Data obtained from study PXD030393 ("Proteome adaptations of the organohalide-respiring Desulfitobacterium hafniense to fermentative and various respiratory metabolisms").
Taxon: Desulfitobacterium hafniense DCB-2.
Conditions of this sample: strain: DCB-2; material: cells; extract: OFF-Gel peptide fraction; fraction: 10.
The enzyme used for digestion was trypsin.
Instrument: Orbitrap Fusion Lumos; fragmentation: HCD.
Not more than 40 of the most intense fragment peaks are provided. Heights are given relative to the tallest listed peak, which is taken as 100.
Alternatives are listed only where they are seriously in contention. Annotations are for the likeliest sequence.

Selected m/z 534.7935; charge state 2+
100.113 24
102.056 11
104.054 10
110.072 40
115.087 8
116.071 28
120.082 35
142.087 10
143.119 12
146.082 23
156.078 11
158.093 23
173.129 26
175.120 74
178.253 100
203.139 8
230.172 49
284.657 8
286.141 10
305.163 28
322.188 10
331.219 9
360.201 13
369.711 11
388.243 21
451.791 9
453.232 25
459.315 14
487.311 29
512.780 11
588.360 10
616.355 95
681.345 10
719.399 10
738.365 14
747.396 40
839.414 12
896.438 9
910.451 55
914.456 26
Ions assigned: immonium E (102.056), immonium M (104.054), immonium F (120.082), y1-NH3 (158.093), y1 (175.120), cleaved tag (230.172), internal GVE (286.141), y2-NH3 (305.163), y2 (322.188), b1 (331.219), b2 (388.243), y3 (453.232), a3 (459.315), b3 (487.311), a4 (588.360), b4 (616.355), y5 (681.345), a5 (719.399), y6 (738.365), b5 (747.396)
Shortlist:
1) [TMT6plex]-TGVEMFR, probability 99%
Elemental formula: C44[13C]4H78N11[15N]O13S
Backbone bonds with an ion: 6 of 6
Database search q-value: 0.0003
Protein match: Elongation factor Tu (tuf, B8G1W4)
Residues: 263-269
Specificity: one end was not made by the enzyme